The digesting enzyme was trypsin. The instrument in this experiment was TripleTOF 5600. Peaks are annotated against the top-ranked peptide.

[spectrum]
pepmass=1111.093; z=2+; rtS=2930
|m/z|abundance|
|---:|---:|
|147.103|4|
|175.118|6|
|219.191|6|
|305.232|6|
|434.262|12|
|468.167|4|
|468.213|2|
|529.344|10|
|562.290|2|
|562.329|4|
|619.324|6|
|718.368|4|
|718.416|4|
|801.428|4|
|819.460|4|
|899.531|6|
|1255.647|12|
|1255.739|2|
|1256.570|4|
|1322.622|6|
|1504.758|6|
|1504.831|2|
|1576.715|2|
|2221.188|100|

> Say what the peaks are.
175.118 y1
529.344 y4
899.531 y7
1255.647 y11
434.262 b1
619.324 b3
718.416 b4
819.460 b5
801.428 b5-H2O
2221.188 precursor

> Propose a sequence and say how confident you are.
(itraq8)-EQGVTFPSGDIQEQLIR (confidence 99%)

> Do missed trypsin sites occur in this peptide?
It has none.

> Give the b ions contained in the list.
b1, b3, b4 and b5.

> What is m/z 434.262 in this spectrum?
Ion b1 is the peak at m/z 434.262: the first residue (E), charge 1+.

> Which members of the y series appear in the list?
y1, y4, y7 and y11.